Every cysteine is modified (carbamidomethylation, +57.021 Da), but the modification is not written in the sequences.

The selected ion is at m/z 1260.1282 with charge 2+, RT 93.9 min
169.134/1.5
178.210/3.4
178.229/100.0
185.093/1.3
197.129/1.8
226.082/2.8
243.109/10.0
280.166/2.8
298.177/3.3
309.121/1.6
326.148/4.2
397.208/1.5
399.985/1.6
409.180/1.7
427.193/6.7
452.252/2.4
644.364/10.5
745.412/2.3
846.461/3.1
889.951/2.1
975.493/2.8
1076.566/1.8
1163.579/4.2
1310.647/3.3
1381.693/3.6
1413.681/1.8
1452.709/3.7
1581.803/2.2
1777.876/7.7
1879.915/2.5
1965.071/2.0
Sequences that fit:
* NQTTPVTPVEAAFSTETTPVTAEK, 90%
Molecular formula: C109H175N27O41 | Error: -0.8 ppm | Neutral mass: 2518.242 Da | Residues whose order the peaks leave open: N1-Q2, T3-T7, P8-E10, P19-K24
Peak assignments: 226.082 (b_2-NH3); 243.109 (b_2); 280.166 (internal-TPV-H2O); 298.177 (internal-TPV); 326.148 (b_3-H2O); 397.208 (internal-PVEA); 427.193 (b_4-H2O); 644.364 (y_6); 745.412 (y_7); 846.461 (y_8); 975.493 (y_9); 1076.566 (y_10); 1163.579 (y_11); 1310.647 (y_12); 1381.693 (y_13); 1452.709 (y_14); 1777.876 (y_17)

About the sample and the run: organism=Arabidopsis thaliana. The digestion used trypsin. Spectra were acquired by HCD fragmentation.